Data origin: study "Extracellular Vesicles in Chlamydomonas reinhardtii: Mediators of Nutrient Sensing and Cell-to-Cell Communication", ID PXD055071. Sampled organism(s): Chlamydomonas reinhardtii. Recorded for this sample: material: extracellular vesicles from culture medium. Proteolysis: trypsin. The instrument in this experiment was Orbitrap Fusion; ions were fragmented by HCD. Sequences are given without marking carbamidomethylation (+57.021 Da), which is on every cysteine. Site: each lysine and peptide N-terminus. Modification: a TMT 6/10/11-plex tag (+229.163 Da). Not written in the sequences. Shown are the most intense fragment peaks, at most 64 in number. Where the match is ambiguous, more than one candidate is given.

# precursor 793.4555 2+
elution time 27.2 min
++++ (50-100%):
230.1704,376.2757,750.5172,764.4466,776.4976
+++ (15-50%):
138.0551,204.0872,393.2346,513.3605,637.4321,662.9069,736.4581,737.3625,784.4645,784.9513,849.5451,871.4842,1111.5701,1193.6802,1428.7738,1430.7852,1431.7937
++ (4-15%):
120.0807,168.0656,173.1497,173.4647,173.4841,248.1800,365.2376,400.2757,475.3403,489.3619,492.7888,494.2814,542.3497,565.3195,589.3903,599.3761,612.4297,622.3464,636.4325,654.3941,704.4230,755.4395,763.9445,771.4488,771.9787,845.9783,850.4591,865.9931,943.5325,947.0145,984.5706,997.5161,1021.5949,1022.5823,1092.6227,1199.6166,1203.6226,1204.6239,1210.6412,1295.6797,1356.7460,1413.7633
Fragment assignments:
120.0807	immonium F
230.1704	intact tag
365.2376	a1+
376.2757	y1+
393.2346	b1+
475.3403	y2+
494.2814	b2+
565.3195	b3+
589.3903	y3+
622.3464	b4+
736.4581	y4+
737.3625	b5+
784.9513	p-NH3++
849.5451	y5+
850.4591	b6+
997.5161	b7+
1021.5949	y7+
1092.6227	y8+
1111.5701	b8+
1193.6802	y9+
1210.6412	b9+
Hits:
1. YTAGDIFNVK: 0.99
Elemental formula: C68[13C]8H118N14[15N]2O20
Theoretical neutral mass: 1584.8917 Da
Bond coverage: 9 of 9
Peptide ends: one end was not made by the enzyme